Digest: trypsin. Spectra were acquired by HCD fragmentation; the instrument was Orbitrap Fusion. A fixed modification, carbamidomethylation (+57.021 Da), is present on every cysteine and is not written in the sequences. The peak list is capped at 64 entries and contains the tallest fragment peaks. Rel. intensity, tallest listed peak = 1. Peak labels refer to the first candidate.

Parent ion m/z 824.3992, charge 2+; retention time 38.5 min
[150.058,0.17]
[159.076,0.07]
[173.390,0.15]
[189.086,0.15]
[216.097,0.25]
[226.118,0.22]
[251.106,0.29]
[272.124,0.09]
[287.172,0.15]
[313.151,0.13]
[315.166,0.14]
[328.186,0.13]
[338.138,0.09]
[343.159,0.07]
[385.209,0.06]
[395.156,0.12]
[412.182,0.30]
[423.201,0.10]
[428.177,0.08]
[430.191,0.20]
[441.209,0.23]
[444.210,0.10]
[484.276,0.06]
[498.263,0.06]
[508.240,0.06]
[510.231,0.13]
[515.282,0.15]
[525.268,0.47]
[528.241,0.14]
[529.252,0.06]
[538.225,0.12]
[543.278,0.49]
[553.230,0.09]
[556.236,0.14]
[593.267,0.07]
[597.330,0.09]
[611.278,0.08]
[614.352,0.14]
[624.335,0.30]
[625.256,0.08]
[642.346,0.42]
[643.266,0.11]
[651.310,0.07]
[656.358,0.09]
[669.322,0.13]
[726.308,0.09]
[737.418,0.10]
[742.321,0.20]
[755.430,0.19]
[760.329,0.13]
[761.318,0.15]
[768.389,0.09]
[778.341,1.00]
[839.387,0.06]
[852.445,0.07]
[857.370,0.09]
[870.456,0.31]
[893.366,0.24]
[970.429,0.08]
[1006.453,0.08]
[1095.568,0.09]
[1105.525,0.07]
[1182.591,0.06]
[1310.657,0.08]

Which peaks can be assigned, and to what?
150.06 is y1 +M; 251.11 is y2 +T; 338.14 is y3 +S; 553.23 is y5 +SQ; 778.34 is y7 +PQ; 893.37 is y8 +D; 1006.45 is y9 +L; 1105.53 is y10 +V; 159.08 is b2 +SA; 216.10 is b3 +G; 315.17 is b4 +V; 430.19 is b5 +D; 543.28 is b6 +L; 642.35 is b7 +V; 755.43 is b8 +L; 870.46 is b9 +D; 1095.57 is b11 +PQ; 1182.59 is b12 +S; 1310.66 is b13 +Q; 760.33 is y7-H2O; 761.32 is y7-NH3; 412.18 is b5-H2O; 525.27 is b6-H2O; 624.34 is b7-H2O; 737.42 is b8-H2O; 852.45 is b9-H2O; 287.17 is a4; 515.28 is a6; 614.35 is a7; 189.09 is ST internal; 226.12 is PQ internal; 272.12 is GVD internal; 313.15 is PQS internal; 328.19 is VDL internal; 343.16 is AGVD internal; 385.21 is GVDL internal; 428.18 is DPQS internal; 441.21 is PQSQ internal; 528.24 is PQSQS internal

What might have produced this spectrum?
SAGVDLVLDPQSQSTM
Probability: 0.99

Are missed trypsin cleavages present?
Count: 0.

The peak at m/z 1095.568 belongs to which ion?
The peak at m/z 1095.568 belongs to b11, i.e. the first 11 residues (SAGVDLVLDPQ), charge 1+.